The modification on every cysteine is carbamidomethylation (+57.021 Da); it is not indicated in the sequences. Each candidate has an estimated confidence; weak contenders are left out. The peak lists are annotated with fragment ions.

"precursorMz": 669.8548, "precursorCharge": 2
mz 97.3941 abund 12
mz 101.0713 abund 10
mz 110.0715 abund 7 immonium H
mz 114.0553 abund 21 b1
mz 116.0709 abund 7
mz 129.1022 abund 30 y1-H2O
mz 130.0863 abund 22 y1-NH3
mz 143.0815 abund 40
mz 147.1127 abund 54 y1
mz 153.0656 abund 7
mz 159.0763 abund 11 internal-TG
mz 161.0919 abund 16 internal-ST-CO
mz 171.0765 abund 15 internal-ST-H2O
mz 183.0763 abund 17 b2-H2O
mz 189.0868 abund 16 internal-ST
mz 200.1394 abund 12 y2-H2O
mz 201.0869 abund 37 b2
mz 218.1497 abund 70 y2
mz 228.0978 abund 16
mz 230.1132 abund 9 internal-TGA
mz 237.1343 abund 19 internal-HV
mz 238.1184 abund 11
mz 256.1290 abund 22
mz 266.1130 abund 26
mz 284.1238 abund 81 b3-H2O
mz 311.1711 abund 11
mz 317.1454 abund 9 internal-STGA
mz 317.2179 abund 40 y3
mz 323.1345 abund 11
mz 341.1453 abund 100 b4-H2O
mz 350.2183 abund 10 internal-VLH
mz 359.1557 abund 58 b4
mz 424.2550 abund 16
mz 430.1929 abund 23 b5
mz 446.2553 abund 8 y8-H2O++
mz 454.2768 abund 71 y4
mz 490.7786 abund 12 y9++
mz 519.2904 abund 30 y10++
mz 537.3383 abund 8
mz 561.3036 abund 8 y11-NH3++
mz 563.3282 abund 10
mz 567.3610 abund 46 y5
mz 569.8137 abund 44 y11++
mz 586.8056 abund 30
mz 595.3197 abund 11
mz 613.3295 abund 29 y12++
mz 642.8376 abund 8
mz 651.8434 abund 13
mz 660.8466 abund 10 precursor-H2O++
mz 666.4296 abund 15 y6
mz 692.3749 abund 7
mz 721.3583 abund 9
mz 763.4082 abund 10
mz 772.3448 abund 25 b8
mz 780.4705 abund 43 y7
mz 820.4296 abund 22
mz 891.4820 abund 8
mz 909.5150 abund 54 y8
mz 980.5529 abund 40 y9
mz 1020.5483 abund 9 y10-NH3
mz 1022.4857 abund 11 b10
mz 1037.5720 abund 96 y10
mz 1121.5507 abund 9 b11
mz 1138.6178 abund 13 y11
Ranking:
#1 [Acetyl]-ASTGAENVLHVAK [very strong]
Elemental formula: C57H95N17O20
Error: +0.8 ppm
Matched intensity: 80%
Backbone bonds with an ion: 12 of 12
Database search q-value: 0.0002
Protein: Galactokinase (PLOB_00005514, A0ABN8QF69)
Location: 2-14
Organism: Porites lobata
Measured neutral mass: 1337.695 Da
Order not fixed by the main ion series: none

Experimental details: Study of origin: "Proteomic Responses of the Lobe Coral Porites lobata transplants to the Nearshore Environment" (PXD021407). Sample species: Porites lobata. Conditions of this sample: material: coral fragment; extract: host S9 post-mitochondrial protein fraction, tryptic digest. Digestion was done with trypsin. Which instrument and fragmentation? Q Exactive and HCD.